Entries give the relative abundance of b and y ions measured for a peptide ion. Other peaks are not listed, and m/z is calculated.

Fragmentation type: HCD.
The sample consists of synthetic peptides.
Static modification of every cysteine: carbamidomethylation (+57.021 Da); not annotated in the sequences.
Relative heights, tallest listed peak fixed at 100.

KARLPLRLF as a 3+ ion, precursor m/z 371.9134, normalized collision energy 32
166.086 <9> <y1>
279.170 <2> <y2>
323.208 <5> <y5^2>
435.271 <8> <y3>
457.800 <3> <y7^2>
493.319 <100> <y8^2>
548.355 <8> <y4>
645.408 <17> <y5>
758.492 <6> <y6>

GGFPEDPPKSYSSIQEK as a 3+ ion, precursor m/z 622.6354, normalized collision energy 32
115.050 <1> <b2>
147.113 <6> <y1>
262.119 <5> <b3>
276.155 <5> <y2>
404.214 <4> <y3>
517.298 <2> <y4>
535.280 <1> <y9^2>
583.806 <8> <y10^2>
603.241 <1> <b6>
604.330 <6> <y5>
632.333 <100> <y11^2>
689.846 <8> <y12^2>
691.362 <14> <y6>
754.367 <6> <y13^2>
802.894 <42> <y14^2>
854.425 <6> <y7>
941.457 <13> <y8>
1069.552 <3> <y9>
1166.605 <6> <y10>
1263.658 <8> <y11>

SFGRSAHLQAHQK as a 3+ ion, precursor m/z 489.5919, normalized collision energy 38
147.113 <100> <y1>
235.108 <14> <b2>
275.171 <19> <y2>
372.183 <88> <b7^2>
412.230 <33> <y3>
428.725 <27> <b8^2>
483.267 <29> <y4>
492.754 <79> <b9^2>
510.273 <13> <y9^2>
528.273 <42> <b10^2>
535.262 <13> <b5>
606.299 <84> <b6>
611.326 <24> <y5>
616.834 <14> <y11^2>
743.358 <81> <b7>
856.442 <40> <b8>
984.501 <21> <b9>
1055.538 <47> <b10>

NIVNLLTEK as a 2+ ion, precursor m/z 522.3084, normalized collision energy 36
147.113 <30> <y1>
228.134 <97> <b2>
276.155 <17> <y2>
327.203 <66> <b3>
377.203 <91> <y3>
490.287 <39> <y4>
603.371 <27> <y5>
717.414 <80> <y6>
816.483 <100> <y7>

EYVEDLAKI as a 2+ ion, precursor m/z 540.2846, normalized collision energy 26
132.102 <15> <y1>
260.197 <34> <y2>
293.113 <26> <b2>
331.234 <21> <y3>
344.697 <1> <y6^2>
392.182 <4> <b3>
394.232 <22> <y7^2>
444.318 <17> <y4>
475.763 <3> <y8^2>
521.224 <1> <b4>
559.345 <49> <y5>
636.251 <1> <b5>
688.388 <100> <y6>
749.335 <2> <b6>
787.456 <67> <y7>
820.372 <3> <b7>
948.467 <1> <b8>
950.519 <4> <y8>

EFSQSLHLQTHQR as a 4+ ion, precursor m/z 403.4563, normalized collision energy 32
175.119 <74> <y1>
220.622 <10> <y3^2>
303.178 <35> <y2>
307.167 <53> <y7^3>
391.717 <11> <y6^2>
440.236 <43> <y3>
460.246 <100> <y7^2>
541.284 <52> <y4>
560.305 <53> <y9^2>
669.343 <74> <y5>
782.427 <61> <y6>

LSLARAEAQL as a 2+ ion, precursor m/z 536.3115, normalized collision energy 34
132.102 <49> <y1>
201.123 <76> <b2>
260.160 <11> <y2>
314.207 <4> <b3>
331.198 <4> <y3>
371.216 <8> <b7^2>
385.245 <1> <b4>
406.735 <7> <b8^2>
470.764 <3> <b9^2>
541.346 <15> <b5>
687.378 <12> <y6>
741.425 <100> <b7>
758.416 <45> <y7>
812.462 <96> <b8>
871.500 <63> <y8>
940.521 <63> <b9>
958.532 <63> <y9>

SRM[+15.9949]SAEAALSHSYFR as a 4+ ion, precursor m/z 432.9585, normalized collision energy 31
175.119 <14> <y1>
196.092 <7> <b3^2>
239.608 <6> <b4^2>
243.129 <5> <y3^2>
244.140 <15> <b2>
275.126 <17> <b5^2>
322.187 <5> <y2>
355.174 <55> <y5^2>
391.176 <17> <b3>
398.690 <79> <y6^2>
455.233 <48> <y7^2>
478.208 <67> <b4>
485.251 <32> <y3>
490.751 <49> <y8^2>
526.270 <55> <y9^2>
549.245 <48> <b5>
572.283 <82> <y4>
590.791 <24> <y10^2>
678.288 <27> <b6>
709.342 <58> <y5>
749.325 <4> <b7>
796.374 <100> <y6>
909.458 <18> <y7>
980.495 <14> <y8>

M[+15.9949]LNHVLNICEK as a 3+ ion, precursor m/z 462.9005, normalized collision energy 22
147.113 <8> <y1>
218.597 <1> <y3^2>
256.618 <7> <b4^2>
261.127 <7> <b2>
275.139 <8> <y4^2>
276.155 <6> <y2>
306.152 <36> <b5^2>
332.160 <7> <y5^2>
362.694 <14> <b6^2>
375.170 <2> <b3>
388.702 <10> <y6^2>
419.716 <21> <b7^2>
436.186 <41> <y3>
438.236 <10> <y7^2>
476.258 <3> <b8^2>
506.766 <8> <y8^2>
512.229 <35> <b4>
549.270 <34> <y4>
556.273 <2> <b9^2>
563.787 <63> <y9^2>
611.297 <33> <b5>
620.329 <33> <y10^2>
663.313 <100> <y5>
724.381 <9> <b6>
776.397 <44> <y6>
838.424 <11> <b7>
875.466 <5> <y7>
951.508 <2> <b8>
1012.524 <1> <y8>

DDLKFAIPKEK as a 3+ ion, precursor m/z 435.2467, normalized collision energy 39
147.113 <17> <y1>
231.061 <15> <b2>
251.155 <25> <y4^2>
276.155 <51> <y2>
307.697 <1> <y5^2>
344.145 <12> <b3>
404.250 <36> <y3>
416.750 <1> <y7^2>
472.240 <10> <b4>
480.797 <1> <y8^2>
501.303 <100> <y4>
614.387 <4> <y5>
619.309 <24> <b5>
685.424 <3> <y6>
690.346 <27> <b6>
832.493 <4> <y7>

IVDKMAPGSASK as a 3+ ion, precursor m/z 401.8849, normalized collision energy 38
147.113 <42> <y1>
213.160 <7> <b2>
225.121 <1> <y5^2>
234.145 <36> <y2>
273.648 <10> <y6^2>
305.182 <15> <y3>
328.187 <2> <b3>
392.214 <17> <y4>
438.734 <2> <y9^2>
449.235 <36> <y5>
450.236 <7> <b9^2>
496.247 <1> <y10^2>
546.288 <100> <y6>
587.322 <5> <b5>
617.325 <34> <y7>
658.359 <2> <b6>
748.366 <13> <y8>
876.461 <2> <y9>

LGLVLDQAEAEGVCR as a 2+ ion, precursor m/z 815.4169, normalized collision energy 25
175.119 <5> <y1>
284.197 <52> <b3>
335.150 <18> <y2>
383.265 <56> <b4>
491.239 <27> <y4>
496.349 <13> <b5>
611.376 <11> <b6>
620.282 <19> <y5>
624.288 <6> <y11^2>
673.822 <14> <y12^2>
691.319 <33> <y6>
739.435 <11> <b7>
810.472 <11> <b8>
820.362 <45> <y7>
891.399 <51> <y8>
1019.457 <30> <y9>
1134.484 <94> <y10>
1247.568 <100> <y11>
1346.637 <16> <y12>

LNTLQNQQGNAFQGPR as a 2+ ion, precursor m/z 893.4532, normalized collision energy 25
329.193 <100> <y3>
457.252 <18> <y4>
570.325 <12> <b5>
604.320 <37> <y5>
672.824 <14> <y12^2>
675.357 <23> <y6>
779.890 <14> <y14^2>
846.422 <60> <y8>
940.485 <18> <b8>
974.480 <62> <y9>
1102.539 <20> <y10>
1216.582 <45> <y11>
1344.640 <18> <y12>